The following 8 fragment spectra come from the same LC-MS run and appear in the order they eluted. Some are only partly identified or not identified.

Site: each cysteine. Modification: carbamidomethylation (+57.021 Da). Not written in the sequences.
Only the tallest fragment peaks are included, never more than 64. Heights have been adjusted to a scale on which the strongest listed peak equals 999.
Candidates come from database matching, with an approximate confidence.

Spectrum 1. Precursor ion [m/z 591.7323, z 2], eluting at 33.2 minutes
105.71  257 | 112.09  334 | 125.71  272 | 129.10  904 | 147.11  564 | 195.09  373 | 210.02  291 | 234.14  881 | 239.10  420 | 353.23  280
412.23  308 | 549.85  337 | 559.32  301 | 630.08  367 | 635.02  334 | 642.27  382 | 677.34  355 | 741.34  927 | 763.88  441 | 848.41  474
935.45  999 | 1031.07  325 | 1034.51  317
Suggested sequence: no confident match
Several fragments fit a peptide of similar m/z: TM[+15.9949]GHAGAVVSGGKGDAESK [z=3] - y1 147.11, y2 234.14, b7 642.27, b8 741.34, y9 848.41, y10 935.45, y11 1034.51

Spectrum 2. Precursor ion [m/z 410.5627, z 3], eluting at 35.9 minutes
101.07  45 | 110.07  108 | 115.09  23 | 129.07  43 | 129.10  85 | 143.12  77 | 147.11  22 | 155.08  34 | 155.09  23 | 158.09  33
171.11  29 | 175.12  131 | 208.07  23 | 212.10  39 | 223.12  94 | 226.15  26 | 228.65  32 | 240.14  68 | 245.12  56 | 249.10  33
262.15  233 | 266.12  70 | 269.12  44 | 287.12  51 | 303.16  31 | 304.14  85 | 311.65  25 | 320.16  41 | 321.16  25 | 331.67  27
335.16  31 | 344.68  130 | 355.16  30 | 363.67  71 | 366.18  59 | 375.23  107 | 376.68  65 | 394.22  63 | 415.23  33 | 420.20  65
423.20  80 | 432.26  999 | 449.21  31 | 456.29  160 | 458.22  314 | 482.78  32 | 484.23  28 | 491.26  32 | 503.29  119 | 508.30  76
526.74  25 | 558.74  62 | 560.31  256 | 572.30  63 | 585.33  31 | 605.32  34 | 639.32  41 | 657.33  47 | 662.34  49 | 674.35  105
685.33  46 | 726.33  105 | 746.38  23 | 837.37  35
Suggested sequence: HQPGPKEPALR
Estimated confidence: 0.75
Runners-up: anything else (0.25)
Assigned peaks:
ion	m/z
imm. Q	101.07
imm. H	110.07
y1-17	158.09
y1	175.12
y4(2+)	228.65
b2-17	249.10
b2	266.12
b4	420.20
y4	456.29
y9(2+)	482.78
y5	585.33
Probably mixed in: M[+15.9949]RPGPNGAGLSR [z=3] - y2 262.15, b2 304.14, y3 375.23, y4 432.26, b4 458.22, y5 503.29, y6 560.31, y7 674.35, b7 726.33

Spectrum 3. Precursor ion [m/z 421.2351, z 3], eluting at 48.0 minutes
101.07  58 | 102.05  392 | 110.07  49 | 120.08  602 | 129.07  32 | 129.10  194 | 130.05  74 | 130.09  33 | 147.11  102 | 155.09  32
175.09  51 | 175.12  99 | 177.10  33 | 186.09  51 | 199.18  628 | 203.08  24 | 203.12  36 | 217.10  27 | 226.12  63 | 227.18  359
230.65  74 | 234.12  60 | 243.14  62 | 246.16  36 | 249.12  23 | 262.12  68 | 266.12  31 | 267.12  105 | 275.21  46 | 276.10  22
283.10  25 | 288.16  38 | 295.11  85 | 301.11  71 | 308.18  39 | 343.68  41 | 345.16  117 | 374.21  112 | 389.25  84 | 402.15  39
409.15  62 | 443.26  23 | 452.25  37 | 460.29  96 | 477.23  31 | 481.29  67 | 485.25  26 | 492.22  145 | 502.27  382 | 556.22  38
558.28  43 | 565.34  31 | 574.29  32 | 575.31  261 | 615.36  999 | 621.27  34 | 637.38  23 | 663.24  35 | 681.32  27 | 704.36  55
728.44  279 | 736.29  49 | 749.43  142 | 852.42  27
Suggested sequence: TTGARISDTIAR
Estimated confidence: 0.30
Runners-up: anything else (0.70)
Assigned peaks:
ion	m/z
y1	175.12
y4(2+)	230.65
y2	246.16
y5(2+)	288.16
y4-17	443.26
y4	460.29
y5-17	558.28
y5	575.31
Probably mixed in: M[+15.9949]FNFEDANKK [z=3] - y1 147.11, y2 275.21, b2 295.11, y3 389.25, b3 409.15, b4 556.22, y6 704.36

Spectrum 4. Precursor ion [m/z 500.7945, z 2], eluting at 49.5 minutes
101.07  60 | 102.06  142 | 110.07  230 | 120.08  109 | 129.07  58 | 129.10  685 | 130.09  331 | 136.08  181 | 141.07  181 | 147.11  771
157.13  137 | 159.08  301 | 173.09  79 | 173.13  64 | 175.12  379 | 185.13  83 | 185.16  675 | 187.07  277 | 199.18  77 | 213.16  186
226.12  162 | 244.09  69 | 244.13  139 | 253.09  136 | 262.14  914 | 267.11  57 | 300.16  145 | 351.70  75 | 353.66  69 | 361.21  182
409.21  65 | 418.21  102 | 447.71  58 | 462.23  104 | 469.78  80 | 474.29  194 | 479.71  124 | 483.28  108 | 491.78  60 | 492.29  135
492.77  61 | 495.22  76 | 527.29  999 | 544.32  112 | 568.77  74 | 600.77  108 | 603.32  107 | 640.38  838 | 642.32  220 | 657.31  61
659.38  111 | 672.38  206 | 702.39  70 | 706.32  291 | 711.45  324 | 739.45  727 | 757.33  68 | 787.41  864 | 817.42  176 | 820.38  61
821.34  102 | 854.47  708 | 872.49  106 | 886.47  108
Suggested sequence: RAALDIVDK
Estimated confidence: 0.85
Runners-up: anything else (0.15)
Molecular formula: C43H77N13O14
Residues the ladder does not order: R1-D5
Assigned peaks:
ion	m/z
y1-18	129.10
y1-17	130.09
y1	147.11
int(IV-28)	185.16
int(IV)	213.16
y2-18	244.13
y2	262.14
y3	361.21
y4	474.29
b5	527.29
b6	640.38
a7	711.45
b7	739.45
b8	854.47
Probably mixed in: GEILEHDPM[+15.9949]ASER [z=3] - y1 175.12, b2 187.07, b3 300.16, y4 462.23, y6 706.32, y7 821.34

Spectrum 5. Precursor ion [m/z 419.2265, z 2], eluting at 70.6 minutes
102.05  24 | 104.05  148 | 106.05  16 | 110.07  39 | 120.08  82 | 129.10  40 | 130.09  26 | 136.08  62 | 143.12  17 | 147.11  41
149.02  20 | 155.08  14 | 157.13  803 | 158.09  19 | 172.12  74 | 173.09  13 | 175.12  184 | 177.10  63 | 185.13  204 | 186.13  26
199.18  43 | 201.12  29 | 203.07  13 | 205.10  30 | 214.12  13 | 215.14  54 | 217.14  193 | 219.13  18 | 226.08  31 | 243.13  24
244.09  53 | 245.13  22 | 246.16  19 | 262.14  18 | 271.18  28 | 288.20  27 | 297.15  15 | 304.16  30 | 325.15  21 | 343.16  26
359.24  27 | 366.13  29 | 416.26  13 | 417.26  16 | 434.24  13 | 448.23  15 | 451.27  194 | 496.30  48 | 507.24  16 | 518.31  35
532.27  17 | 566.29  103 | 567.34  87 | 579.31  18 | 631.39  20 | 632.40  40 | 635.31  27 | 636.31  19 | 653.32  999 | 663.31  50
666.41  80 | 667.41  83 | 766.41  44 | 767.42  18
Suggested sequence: ALSDYLR
Estimated confidence: 0.95
Runners-up: none close
Molecular formula: C37H60N10O12
Residues the ladder does not order: none
Assigned peaks:
ion	m/z
imm. Y	136.08
a2	157.13
y1-17	158.09
y1	175.12
b2	185.13
int(LS)	201.12
int(SD)	203.07
y2-17	271.18
y2	288.20
int(SDY)	366.13
y3-17	434.24
y3	451.27
y4	566.29
y5-18	635.31
y5	653.32
y6	766.41
Probably mixed in: MIENVVAHLAR [z=3] - b2 245.13, y2 246.16, y3 359.24, y4 496.30, y5 567.34, y6 666.41

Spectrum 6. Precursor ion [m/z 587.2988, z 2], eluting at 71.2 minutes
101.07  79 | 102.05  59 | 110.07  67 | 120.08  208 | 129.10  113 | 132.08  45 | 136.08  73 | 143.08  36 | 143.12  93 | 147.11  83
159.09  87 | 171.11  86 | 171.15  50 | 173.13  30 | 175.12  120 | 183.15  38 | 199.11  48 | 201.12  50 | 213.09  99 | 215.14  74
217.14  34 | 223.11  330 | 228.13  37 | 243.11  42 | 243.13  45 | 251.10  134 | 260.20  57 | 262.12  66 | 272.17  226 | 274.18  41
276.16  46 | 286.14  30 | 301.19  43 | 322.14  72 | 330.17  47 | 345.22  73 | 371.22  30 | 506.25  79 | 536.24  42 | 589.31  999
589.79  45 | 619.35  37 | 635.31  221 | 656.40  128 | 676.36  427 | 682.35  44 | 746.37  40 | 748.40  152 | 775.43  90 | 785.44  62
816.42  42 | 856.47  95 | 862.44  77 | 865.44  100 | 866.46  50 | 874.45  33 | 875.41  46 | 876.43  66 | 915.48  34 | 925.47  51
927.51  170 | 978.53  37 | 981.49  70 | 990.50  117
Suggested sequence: no reliable match

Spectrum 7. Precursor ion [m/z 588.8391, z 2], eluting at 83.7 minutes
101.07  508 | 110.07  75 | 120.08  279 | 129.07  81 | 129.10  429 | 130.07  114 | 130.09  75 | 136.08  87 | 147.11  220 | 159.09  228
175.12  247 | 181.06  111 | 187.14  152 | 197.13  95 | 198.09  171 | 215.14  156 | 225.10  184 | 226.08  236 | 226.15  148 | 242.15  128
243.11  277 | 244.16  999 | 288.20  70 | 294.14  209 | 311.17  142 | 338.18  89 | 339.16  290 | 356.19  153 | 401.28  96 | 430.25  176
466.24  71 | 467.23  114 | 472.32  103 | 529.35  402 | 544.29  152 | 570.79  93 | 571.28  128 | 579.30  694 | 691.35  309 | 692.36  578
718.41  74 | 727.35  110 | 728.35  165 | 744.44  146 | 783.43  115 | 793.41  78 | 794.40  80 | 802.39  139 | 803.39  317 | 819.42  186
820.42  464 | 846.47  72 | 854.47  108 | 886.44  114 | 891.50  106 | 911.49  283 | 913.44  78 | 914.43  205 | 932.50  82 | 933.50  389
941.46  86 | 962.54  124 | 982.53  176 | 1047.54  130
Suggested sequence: LTAFGQTVALR
Estimated confidence: 0.80
Runners-up: anything else (0.20)
Assigned peaks:
ion	m/z
imm. Q	101.07
imm. F	120.08
y1	175.12
a2	187.14
b2-18	197.13
b2	215.14
y2	288.20
y7	744.44
y8	891.50
y9	962.54
Probably mixed in: QNLQFNWPK [z=2] - y1 147.11, b2 243.11, y2 244.16, b3 356.19, y3 430.25, y4 544.29, y5 691.35, y6 819.42, y7 932.50

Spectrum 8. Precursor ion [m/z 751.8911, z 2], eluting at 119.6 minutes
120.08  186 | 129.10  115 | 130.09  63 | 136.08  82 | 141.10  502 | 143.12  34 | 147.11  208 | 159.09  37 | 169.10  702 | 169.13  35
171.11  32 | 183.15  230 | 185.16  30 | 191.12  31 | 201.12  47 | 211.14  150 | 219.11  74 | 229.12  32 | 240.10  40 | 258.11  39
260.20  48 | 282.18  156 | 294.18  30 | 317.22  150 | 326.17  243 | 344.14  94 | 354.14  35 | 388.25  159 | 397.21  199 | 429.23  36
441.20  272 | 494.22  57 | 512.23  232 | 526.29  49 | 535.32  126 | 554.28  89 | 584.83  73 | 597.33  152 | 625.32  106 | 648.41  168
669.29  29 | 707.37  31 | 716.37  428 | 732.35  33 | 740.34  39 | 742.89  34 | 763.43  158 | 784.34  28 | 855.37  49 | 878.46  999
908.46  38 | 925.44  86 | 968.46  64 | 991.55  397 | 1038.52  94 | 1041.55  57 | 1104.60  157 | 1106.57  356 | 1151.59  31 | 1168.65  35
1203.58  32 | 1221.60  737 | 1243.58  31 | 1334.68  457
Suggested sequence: none found

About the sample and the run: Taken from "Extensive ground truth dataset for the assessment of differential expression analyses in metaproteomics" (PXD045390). Proteolysis: trypsin. The measurements used Orbitrap Exploris 480 as the mass spectrometer and HCD for fragmentation.